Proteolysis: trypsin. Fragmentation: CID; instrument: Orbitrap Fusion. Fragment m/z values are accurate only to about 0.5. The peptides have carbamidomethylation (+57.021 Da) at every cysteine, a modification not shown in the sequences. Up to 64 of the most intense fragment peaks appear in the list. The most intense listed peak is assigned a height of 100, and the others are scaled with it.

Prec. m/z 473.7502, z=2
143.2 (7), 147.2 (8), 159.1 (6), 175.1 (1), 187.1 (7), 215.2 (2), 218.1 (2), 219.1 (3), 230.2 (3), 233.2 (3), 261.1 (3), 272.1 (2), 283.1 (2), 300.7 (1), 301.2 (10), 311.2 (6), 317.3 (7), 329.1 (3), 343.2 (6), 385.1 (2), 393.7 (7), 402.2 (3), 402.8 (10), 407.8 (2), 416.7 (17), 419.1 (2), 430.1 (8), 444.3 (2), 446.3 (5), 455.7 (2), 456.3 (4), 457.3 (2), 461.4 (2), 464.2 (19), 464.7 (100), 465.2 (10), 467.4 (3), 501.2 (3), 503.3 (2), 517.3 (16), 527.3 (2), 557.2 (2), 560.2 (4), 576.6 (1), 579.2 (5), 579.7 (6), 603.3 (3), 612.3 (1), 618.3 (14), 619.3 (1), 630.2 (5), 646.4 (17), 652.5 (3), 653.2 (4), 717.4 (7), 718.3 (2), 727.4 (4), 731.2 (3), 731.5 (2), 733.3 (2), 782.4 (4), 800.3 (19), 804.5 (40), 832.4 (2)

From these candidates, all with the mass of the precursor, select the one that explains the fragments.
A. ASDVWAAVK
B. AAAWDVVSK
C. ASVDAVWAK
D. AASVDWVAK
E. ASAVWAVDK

Answer: D (AASVDWVAK).

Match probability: 0.99
What each peak is: b2 143.2, y1 147.2, immonium W 159.1, y2 218.1, b3 230.2, b4-H2O 311.2, y3 317.3, b4 329.1, y7^2 402.8, b5 444.3, p-H2O^2 464.7, b6-H2O 612.3, y5 618.3, y5 M+1 619.3, b6 630.2, y6 717.4, y6 M+1 718.3, b8-H2O 782.4, b8 800.3, y7 804.5